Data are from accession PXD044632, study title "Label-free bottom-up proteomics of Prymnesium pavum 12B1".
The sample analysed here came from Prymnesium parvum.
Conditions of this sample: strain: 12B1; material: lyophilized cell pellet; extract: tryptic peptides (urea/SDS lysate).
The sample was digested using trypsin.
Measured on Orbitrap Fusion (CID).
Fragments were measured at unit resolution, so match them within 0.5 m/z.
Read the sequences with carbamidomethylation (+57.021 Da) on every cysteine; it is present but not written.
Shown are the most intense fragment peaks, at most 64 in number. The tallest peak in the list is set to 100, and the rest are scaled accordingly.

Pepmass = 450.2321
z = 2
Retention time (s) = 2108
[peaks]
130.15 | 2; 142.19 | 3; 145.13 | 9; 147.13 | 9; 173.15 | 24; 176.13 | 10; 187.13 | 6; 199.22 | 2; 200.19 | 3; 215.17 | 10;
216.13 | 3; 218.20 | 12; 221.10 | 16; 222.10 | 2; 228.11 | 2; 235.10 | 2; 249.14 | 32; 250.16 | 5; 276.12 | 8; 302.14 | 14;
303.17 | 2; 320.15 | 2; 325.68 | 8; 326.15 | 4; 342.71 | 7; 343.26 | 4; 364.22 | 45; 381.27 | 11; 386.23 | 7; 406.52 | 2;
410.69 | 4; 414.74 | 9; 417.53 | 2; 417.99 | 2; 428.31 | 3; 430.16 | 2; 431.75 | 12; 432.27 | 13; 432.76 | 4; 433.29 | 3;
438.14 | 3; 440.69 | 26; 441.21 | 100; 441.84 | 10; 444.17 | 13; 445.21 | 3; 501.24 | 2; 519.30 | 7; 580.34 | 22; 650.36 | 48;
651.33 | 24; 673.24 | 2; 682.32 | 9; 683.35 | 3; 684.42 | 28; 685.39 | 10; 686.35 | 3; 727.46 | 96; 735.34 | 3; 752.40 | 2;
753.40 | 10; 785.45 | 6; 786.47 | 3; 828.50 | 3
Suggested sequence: ATFQAYAK [0.99]
PTMs: none | Formula: C42H62N10O12 | Calculated monoisotopic mass: 898.4549 Da | Bonds covered: 6 of 7 | Protein: Plasma membrane ATPase (AB1Y20_014485, A0AB34IDV0) | Observed mass: 898.450 Da | Order taken from the database: Q4-A5
Annotated peaks: [(441.21, "p-H2O^2"), (727.46, "y6"), (364.22, "y6^2 or y3-NH3"), (173.15, "b2"), (580.34, "y5"), (302.14, "b3-H2O"), (218.20, "y2"), (381.27, "y3"), (753.40, "b7"), (147.13, "y1"), (145.13, "a2"), (414.74, "y7^2"), (682.32, "b6"), (519.30, "b5"), (735.34, "b7-H2O"), (683.35, "b6+i"), (828.50, "y7"), (200.19, "y2-H2O"), (130.15, "y1-NH3"), (430.16, "b4-H2O")]